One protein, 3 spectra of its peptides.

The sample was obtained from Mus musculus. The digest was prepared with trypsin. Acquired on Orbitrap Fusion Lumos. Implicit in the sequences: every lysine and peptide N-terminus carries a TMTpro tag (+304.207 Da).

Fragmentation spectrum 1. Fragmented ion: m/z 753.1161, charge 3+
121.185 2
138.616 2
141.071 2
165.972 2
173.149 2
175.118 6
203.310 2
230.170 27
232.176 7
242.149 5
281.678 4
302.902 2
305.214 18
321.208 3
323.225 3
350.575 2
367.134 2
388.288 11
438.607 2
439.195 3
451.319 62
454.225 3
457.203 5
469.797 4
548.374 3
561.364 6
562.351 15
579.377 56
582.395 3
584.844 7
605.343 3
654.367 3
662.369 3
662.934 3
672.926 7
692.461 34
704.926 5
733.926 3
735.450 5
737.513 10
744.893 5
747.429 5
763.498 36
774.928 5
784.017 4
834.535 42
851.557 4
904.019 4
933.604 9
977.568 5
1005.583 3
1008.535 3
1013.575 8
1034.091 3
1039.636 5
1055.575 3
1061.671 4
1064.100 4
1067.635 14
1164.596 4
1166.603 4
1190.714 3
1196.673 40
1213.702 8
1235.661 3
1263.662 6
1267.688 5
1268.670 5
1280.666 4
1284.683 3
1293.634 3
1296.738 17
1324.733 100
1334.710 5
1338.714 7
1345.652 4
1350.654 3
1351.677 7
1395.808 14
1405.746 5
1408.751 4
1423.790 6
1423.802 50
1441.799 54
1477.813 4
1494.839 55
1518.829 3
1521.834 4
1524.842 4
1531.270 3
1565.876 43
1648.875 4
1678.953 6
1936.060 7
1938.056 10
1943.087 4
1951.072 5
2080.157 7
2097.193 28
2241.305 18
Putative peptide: KNSEEQVAALQK
Estimated confidence: 99%
Ion assignments: 242.15 is int LQ, 281.68 is y2-NH3²⁺, 305.21 is tag ion, 451.32 is y1, 469.80 is b3²⁺, 561.36 is y2-H2O, 562.35 is y2-NH3, 579.38 is y2, 692.46 is y3, 737.51 is b1, 763.50 is y4, 774.93 is b9-NH3²⁺, 834.54 is y5, 851.56 is b2, 904.02 is b11²⁺, 933.60 is y6, 1039.64 is a4, 1061.67 is y7, 1067.64 is b4, 1190.71 is y8, 1196.67 is b5, 1296.74 is a6, 1324.73 is b6, 1395.81 is a7, 1423.80 is b7, 1477.81 is b8-NH3, 1494.84 is b8, 1565.88 is b9, 1678.95 is b10

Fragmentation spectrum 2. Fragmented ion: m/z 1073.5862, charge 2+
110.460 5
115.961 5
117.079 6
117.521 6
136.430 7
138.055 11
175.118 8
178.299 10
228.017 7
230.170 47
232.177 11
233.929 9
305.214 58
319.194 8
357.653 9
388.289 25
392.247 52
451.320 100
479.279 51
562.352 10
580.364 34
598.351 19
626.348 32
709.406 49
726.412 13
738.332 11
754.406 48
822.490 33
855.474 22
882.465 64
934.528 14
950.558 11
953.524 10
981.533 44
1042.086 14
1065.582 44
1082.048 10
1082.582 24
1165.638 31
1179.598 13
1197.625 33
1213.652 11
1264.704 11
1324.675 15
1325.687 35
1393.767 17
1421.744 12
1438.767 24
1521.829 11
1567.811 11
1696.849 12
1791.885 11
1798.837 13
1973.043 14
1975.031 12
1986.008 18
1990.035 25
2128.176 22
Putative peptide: SSFQQVTNQLEEK
Estimated confidence: 99%
Ion assignments: 305.21 is tag ion, 392.25 is b1, 451.32 is y1, 479.28 is b2, 562.35 is y2-H2O, 580.36 is y2, 598.35 is a3, 626.35 is b3, 709.41 is y3, 726.41 is a4, 754.41 is b4, 822.49 is y4, 882.47 is b5, 981.53 is b6, 1082.58 is b7, 1165.64 is y7, 1179.60 is b8-NH3, 1264.70 is y8, 1324.68 is b9

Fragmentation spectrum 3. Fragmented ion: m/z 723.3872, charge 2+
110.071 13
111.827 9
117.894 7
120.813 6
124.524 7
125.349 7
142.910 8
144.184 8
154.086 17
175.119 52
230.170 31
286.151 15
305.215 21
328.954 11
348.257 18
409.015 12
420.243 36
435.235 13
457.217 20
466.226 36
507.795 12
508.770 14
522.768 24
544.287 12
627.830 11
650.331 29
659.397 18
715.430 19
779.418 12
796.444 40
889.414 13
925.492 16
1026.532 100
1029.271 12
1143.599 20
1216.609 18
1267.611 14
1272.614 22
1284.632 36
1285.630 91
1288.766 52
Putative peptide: DTEHSGLVQR
Estimated confidence: 99%
Ion assignments: 110.07 is H immonium, 175.12 is y1, 286.15 is y2-NH3, 305.22 is tag ion, 420.24 is b1, 457.22 is b6-H2O²⁺, 466.23 is b6²⁺, 522.77 is b7²⁺, 650.33 is b3, 779.42 is y7-NH3, 796.44 is y7, 925.49 is y8, 1026.53 is y9, 1143.60 is b8

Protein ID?
Golgin subfamily A member 4 (Golga4, Q91VW5).